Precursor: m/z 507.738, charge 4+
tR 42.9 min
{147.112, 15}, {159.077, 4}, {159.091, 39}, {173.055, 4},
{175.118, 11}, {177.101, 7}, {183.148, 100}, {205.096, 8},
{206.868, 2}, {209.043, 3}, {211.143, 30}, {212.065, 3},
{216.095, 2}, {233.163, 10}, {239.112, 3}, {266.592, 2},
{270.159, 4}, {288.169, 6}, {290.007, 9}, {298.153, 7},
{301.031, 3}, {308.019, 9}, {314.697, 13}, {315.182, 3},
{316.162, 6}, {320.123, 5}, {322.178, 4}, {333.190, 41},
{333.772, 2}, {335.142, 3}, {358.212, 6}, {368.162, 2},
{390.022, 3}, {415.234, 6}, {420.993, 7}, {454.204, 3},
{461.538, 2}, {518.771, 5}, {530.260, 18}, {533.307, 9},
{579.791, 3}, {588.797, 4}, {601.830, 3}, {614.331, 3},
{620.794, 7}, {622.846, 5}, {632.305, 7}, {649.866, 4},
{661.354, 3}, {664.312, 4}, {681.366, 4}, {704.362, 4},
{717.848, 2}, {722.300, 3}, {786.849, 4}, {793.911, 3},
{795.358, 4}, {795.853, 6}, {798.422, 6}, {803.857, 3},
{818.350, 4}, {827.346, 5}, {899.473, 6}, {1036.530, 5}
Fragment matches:
- y1, 147.112
- imm(W), 159.091
- int GD, 173.055
- int FG-CO, 177.101
- a2, 183.148
- int FG, 205.096
- b2, 211.143
- int HT, 239.112
- y2-H2O, 315.182
- y2-NH3, 316.162
- int FGD, 320.123
- y5-H2O^2, 322.178
- y2, 333.190
- b3, 358.212
- b4, 415.234
- int THQS, 454.204
- y8^2, 518.771
- b5, 530.260
- y4, 533.307
- y10-CH4SO^2, 588.797
- y10^2, 620.794
- y11^2, 664.312
- y6, 798.422
- y15-NH3^2, 827.346
- y7, 899.473
- y8, 1036.530
Shortlist:
  PIFGDNGSGM[Oxidation]HTHQSIWK - 99%
PTMs: oxidation on M10; Chemical formula: C89H130N26O27S; Share of listed intensity explained: 67%; Cleavages seen: 12 of 17; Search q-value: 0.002; From protein: Glutamine synthetase (glnA, A0A0K2G9R8); Residues: 258-275; Species: Nitrospira moscoviensis; Precursor neutral mass: 2026.923 Da

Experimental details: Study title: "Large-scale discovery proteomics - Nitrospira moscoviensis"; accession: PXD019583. In terms of species, the sample is from Nitrospira moscoviensis. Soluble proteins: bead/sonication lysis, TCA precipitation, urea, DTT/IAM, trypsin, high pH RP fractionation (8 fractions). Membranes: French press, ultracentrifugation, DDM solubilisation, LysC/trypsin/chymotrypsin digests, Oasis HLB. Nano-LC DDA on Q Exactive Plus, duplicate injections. The enzyme used for digestion was trypsin.